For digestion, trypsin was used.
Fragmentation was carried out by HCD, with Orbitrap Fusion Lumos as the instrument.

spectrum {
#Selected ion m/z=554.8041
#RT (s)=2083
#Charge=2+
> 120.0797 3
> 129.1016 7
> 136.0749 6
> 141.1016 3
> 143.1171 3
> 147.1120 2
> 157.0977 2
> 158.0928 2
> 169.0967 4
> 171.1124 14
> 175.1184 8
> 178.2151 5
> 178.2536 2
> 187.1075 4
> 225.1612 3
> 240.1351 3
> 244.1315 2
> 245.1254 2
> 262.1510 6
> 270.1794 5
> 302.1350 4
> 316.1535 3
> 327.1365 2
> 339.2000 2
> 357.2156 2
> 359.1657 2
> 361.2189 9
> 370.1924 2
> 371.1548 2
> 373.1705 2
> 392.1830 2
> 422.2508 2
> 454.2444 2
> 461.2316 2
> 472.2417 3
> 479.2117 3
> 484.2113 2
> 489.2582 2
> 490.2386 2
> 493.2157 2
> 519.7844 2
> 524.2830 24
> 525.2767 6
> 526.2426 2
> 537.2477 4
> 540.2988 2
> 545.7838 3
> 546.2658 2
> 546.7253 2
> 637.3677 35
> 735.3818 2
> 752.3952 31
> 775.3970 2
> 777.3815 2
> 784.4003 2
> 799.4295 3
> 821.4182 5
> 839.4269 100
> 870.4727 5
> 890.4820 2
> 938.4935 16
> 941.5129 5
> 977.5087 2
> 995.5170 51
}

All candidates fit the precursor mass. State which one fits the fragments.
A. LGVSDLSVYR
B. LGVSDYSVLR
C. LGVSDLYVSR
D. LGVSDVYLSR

Answer: C (LGVSDLYVSR). Matched b and y ion counts: 11 for A, 11 for B, 13 for C and 11 for D.

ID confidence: firm
Annotated peaks: [(839.4269, "y7"), (995.5170, "y9"), (637.3677, "y5"), (752.3952, "y6"), (524.2830, "y4"), (938.4935, "y8"), (171.1124, "b2"), (361.2189, "y3"), (175.1184, "y1"), (129.1016, "int. GV-CO"), (262.1510, "y2"), (136.0749, "imm Y"), (270.1794, "b3"), (821.4182, "y7-H2O"), (302.1350, "int. VSD"), (187.1075, "int. VS"), (169.0967, "int. VS-H2O"), (472.2417, "b5"), (143.1171, "a2"), (479.2117, "int. SDLY"), (339.2000, "b4-H2O"), (977.5087, "y9-H2O"), (245.1254, "y2-NH3"), (244.1315, "int. GVS"), (489.2582, "y9-H2O++"), (392.1830, "int. DLY"), (157.0977, "int. GV"), (357.2156, "b4"), (158.0928, "y1-NH3")]